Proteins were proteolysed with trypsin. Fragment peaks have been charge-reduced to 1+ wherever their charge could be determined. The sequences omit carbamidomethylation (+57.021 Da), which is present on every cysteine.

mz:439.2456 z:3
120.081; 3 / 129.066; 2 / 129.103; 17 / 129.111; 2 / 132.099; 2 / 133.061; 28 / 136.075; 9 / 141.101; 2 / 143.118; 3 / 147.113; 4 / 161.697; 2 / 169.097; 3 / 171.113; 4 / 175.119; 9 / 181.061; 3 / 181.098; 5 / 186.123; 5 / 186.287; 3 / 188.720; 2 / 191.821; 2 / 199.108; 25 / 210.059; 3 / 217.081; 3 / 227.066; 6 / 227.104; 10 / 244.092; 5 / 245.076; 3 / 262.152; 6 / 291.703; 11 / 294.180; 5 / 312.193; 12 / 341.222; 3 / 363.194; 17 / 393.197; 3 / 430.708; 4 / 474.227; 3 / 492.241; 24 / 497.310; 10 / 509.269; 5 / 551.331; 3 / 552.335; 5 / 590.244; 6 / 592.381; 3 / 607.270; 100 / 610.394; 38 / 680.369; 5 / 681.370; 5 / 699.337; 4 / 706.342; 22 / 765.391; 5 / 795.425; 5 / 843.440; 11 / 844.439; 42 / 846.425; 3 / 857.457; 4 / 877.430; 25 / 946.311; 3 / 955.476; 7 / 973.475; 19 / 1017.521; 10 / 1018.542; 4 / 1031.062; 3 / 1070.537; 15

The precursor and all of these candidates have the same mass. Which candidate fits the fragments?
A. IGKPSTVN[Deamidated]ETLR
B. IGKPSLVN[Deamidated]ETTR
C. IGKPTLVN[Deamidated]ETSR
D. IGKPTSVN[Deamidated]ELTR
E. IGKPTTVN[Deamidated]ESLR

Answer: C, IGKPTLVN[Deamidated]ETSR. Matched b and y fragment ions: 4 for A, 4 for B, 10 for C, 5 for D and 5 for E.

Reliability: very high, 99%
Peaks accounted for:
| m/z | ion |
|---|---|
| 141.101 | b3-H2O++ |
| 143.118 | a2 |
| 171.113 | b2 |
| 175.119 | y1 |
| 181.098 | internal PT-H2O |
| 186.123 | internal GK |
| 199.108 | internal PT |
| 217.081 | internal N[Deamidated]E-CO |
| 227.066 | internal N[Deamidated]E-H2O |
| 245.076 | internal N[Deamidated]E |
| 262.152 | y2 |
| 294.180 | internal PTL-H2O |
| 312.193 | internal PTL |
| 474.227 | y4-H2O |
| 492.241 | y4 |
| 497.310 | b5 |
| 509.269 | y9++ |
| 590.244 | y5-NH3 |
| 592.381 | b6-H2O |
| 607.270 | y5 |
| 610.394 | b6 |
| 706.342 | y6 |
| 1017.521 | y9 |